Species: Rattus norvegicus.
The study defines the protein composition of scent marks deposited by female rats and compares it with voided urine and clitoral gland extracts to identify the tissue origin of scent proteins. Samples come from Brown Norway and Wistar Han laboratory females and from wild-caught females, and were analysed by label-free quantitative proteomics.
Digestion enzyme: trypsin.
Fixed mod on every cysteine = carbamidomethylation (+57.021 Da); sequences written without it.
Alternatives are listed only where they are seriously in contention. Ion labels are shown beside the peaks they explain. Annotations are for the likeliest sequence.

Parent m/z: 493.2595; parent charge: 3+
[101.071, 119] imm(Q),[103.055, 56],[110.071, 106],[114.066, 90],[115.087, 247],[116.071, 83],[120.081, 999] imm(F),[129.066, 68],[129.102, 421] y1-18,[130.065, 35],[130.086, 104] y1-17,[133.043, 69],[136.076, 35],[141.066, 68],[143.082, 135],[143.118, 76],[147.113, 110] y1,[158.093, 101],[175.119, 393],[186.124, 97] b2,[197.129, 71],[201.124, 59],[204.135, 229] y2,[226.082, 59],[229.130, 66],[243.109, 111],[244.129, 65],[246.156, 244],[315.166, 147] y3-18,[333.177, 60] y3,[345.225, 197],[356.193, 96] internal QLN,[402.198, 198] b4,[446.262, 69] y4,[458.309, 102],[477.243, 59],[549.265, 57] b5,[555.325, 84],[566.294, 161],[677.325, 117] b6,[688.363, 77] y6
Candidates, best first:
- KGTDFQLNQLQ(deam)GK	0.95
Monoisotopic mass: 1476.7573 Da | Precursor error: -0.4 ppm | Explained intensity: 51% | Bonds covered: 9 of 12 | Residues whose order the peaks leave open: K1-G2, T3-D4, N8-Q9